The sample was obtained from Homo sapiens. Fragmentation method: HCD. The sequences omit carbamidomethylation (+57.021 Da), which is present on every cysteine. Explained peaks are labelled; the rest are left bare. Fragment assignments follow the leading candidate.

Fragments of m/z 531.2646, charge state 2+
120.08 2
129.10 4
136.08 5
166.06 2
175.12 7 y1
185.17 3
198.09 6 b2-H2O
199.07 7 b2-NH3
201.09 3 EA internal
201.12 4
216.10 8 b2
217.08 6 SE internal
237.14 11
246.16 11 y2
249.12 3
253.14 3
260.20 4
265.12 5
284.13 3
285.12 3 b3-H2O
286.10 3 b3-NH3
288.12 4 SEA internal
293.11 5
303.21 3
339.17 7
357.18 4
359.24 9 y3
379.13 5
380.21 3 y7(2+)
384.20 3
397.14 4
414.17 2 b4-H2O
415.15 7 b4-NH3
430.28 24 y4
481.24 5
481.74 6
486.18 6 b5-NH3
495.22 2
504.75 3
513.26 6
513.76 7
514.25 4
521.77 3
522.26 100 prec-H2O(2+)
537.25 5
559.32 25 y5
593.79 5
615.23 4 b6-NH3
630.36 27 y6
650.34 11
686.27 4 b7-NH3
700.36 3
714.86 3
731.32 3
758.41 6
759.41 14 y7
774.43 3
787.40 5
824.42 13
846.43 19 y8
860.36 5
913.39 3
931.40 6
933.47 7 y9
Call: QSSEAEALAR (secure, 99%)
PTMs: none
Error: -0.2 ppm
Bond coverage: 9 of 9
Residues whose order the peaks leave open: none